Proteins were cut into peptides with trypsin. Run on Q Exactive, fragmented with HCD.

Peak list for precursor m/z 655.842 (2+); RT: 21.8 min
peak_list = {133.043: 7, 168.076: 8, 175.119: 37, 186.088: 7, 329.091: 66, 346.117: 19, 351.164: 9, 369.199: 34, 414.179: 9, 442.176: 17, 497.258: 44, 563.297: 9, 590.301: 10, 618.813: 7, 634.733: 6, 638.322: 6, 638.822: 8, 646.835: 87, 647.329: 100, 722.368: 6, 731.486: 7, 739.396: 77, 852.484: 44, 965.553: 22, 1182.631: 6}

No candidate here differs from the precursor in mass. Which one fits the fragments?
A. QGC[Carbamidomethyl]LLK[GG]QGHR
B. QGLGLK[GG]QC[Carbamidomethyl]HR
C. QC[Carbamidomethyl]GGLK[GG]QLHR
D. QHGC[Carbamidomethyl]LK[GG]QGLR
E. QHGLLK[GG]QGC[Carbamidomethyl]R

A, QGC[Carbamidomethyl]LLK[GG]QGHR.

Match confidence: 99%
Annotation: 175.119: y1 | 369.199: y3 | 497.258: y4 | 739.396: y5 | 852.484: y6 | 965.553: y7 | 563.297: y8++ | 1182.631: y9 | 186.088: b2 | 346.117: b3 | 722.368: y5-NH3 | 168.076: b2-H2O | 329.091: b3-NH3 | 442.176: b4-NH3 | 646.835: parent-H2O++ | 647.329: parent-NH3++ | 133.043: imm(C(cam))